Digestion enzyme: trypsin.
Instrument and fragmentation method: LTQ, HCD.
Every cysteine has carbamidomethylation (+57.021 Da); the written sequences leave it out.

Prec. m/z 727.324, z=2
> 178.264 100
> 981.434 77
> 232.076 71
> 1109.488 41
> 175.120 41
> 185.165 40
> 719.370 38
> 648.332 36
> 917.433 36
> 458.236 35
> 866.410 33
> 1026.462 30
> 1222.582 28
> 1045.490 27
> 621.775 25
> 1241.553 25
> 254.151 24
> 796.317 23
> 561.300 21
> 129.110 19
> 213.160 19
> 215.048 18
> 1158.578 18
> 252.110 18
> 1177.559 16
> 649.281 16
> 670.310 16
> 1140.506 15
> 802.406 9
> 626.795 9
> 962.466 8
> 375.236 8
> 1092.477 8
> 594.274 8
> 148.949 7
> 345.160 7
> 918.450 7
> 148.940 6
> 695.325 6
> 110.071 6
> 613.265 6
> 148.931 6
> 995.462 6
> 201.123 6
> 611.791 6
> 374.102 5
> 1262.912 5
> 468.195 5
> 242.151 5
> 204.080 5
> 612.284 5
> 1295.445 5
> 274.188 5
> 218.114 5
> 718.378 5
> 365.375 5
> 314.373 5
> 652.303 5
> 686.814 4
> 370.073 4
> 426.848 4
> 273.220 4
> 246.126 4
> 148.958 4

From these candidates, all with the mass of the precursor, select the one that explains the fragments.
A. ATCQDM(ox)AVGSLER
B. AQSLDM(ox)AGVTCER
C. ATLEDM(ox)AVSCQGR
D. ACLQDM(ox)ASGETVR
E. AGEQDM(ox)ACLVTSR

Answer: D (ACLQDM(ox)ASGETVR). Matching the b and y ions to the spectrum gives 2 for A, 1 for B, 1 for C, 13 for D and 1 for E.

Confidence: 99%
Fragment assignments: 175.120 [y1], 204.080 [a2], 232.076 [b2], 274.188 [y2], 345.160 [b3], 375.236 [y3], 561.300 [y5], 611.791 [y11²⁺], 648.332 [y6], 695.325 [precursor-CH4SO²⁺], 719.370 [y7], 802.406 [y8-CH4SO], 866.410 [y8], 917.433 [y9-CH4SO], 981.434 [y9], 1045.490 [y10-CH4SO], 1109.488 [y10], 1158.578 [y11-CH4SO], 1222.582 [y11]